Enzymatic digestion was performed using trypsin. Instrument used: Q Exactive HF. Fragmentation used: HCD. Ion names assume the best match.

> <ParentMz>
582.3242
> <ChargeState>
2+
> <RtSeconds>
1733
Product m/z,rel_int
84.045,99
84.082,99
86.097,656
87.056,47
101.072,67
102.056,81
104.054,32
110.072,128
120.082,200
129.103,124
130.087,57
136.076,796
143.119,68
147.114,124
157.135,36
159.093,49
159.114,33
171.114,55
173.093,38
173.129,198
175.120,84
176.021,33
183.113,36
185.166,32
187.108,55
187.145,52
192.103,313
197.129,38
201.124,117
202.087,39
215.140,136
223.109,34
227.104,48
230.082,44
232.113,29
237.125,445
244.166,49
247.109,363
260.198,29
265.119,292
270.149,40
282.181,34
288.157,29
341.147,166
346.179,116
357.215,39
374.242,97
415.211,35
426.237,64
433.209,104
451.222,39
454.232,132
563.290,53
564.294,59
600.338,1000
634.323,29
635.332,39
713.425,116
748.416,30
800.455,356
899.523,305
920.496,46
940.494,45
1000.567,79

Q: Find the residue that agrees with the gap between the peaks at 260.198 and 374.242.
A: The step is 114.044; asparagine (N) has residue mass 114.043 and matches it.

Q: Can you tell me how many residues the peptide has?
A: The peptide is 10 residues long.

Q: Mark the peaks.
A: y1 +K at 147.11, y2 +L at 260.20, y3 +N at 374.24, y5 +PE at 600.34, y6 +I at 713.43, y6++ at 357.22, y7 +S at 800.46, y8 +V at 899.52, y9 +T at 1000.57, b2 +YT at 265.12, b4 +VS at 451.22, y1-H2O at 129.10, y1-NH3 at 130.09, b2-H2O at 247.11, b3-H2O at 346.18, b4-H2O at 433.21, a2 at 237.13, internal VS-CO at 159.11, internal TV-CO at 173.13, internal TV-H2O at 183.11, internal VS at 187.11, internal TV at 201.12, internal PE at 227.10, internal TVS at 288.16, internal PEN at 341.15, internal IPEN at 454.23, imm(E-H2O) at 84.05, imm(K-NH3) at 84.08, imm(L/I) at 86.10, imm(N) at 87.06, imm(E) at 102.06, imm(Y) at 136.08

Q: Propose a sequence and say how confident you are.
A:
* YTVSIPENLK (confidence 99%)

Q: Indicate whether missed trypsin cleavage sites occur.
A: Missed cleavages: none.

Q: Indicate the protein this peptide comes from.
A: Cytoplasmic aconitate hydratase (ACO1, A0A9L0STE1), residues 952 to 961.